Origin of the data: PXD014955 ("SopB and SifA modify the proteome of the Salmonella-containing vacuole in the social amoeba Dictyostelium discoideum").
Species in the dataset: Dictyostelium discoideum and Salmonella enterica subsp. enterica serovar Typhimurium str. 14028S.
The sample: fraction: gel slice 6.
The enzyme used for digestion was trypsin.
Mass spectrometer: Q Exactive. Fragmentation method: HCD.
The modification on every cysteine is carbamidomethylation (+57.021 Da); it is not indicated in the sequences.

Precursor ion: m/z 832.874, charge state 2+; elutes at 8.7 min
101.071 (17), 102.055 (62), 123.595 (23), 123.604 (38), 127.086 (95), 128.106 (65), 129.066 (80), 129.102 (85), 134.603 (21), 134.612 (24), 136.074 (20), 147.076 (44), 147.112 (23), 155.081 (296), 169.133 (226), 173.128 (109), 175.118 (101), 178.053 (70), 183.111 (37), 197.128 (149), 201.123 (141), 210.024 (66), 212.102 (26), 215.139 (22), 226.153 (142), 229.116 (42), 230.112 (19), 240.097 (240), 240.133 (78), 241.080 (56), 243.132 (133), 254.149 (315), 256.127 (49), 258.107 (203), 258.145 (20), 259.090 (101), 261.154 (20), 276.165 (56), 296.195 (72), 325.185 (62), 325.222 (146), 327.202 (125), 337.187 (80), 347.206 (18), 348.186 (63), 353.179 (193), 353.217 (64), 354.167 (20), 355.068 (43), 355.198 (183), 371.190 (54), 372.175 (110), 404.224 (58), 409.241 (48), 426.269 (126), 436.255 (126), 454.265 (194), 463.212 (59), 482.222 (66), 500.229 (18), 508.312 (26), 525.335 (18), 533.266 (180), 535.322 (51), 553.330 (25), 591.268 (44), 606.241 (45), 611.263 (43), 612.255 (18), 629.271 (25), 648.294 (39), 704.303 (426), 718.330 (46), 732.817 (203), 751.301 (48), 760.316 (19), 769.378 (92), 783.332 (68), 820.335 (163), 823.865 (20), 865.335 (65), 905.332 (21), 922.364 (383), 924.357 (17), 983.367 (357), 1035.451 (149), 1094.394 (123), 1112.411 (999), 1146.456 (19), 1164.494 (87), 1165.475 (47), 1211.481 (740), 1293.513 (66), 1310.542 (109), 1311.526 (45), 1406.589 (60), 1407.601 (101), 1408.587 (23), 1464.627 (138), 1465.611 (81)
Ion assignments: y1+ (175.12) | y2+ (276.17) | y3+ (404.22) | y4+ (533.27) | y5+ (648.29) | y7+ (820.34) | y8+ (983.37) | y9+ (1112.41) | y10+ (1211.48) | y10++ (606.24) | y11+ (1310.54) | y12+ (1407.60) | y12++ (704.30) | y13+ (1464.63) | y13++ (732.82) | y14++ (783.33) | b2+ (201.12) | b3+ (258.15) | b4+ (355.20) | b5+ (454.27) | b6+ (553.33) | y9-H2O+ (1094.39) | y11-NH3+ (1293.51) | b2-H2O+ (183.11) | b3-H2O+ (240.13) | b4-H2O+ (337.19) | b5-H2O+ (436.26) | b6-H2O+ (535.32) | a2+ (173.13) | a4+ (327.20) | a5+ (426.27) | a6+ (525.34) | precursor-H2O++ (823.87) | internal-GP-CO (127.09) | internal-GP (155.08) | internal-PV-CO (169.13) | internal-PV (197.13) | internal-QT-H2O (212.10) | internal-VE (229.12) | internal-QT (230.11) | internal-EQ-H2O (240.10) | internal-GPV (254.15) | internal-TGP (256.13) | internal-EQ (258.11) | internal-PVV (296.20) | internal-GPVV (353.22) | immonium Q (101.07) | immonium E (102.06)
Peptide: VTGPVVEM[+31.9898]DGDEQTR 90%
PTMs: dioxidation on M8 | Species: Dictyostelium discoideum | Precursor neutral mass: 1663.733 Da